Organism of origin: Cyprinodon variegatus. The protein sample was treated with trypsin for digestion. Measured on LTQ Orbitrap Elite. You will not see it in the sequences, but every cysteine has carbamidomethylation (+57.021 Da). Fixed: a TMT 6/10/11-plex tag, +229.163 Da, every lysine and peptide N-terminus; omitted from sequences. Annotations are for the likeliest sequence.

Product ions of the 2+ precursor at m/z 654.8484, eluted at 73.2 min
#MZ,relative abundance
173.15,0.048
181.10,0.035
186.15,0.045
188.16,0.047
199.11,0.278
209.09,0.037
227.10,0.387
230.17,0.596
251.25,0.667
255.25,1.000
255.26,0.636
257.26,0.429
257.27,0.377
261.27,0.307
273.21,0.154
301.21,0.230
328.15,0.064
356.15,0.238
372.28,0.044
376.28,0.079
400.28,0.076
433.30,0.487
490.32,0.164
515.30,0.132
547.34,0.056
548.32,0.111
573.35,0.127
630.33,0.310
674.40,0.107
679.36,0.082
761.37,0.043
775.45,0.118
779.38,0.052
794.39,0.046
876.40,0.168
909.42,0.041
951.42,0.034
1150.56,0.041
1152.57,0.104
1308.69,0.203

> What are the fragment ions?
376.28 [y1 +K]; 433.30 [y2 +G]; 548.32 [y3 +N(+0.98)]; 679.36 [y4 +M]; 794.39 [y5 +D]; 909.42 [y6 +D]; 301.21 [b1 +A]; 400.28 [b2 +V]; 515.30 [b3 +D]; 630.33 [b4 +D]; 761.37 [b5 +M]; 876.40 [b6 +N(+0.98)]; 273.21 [a1]; 372.28 [a2]; 1308.69 [p]; 230.17 [tag ion]

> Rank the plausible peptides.
AVDDMN(+0.98)GK, 0.99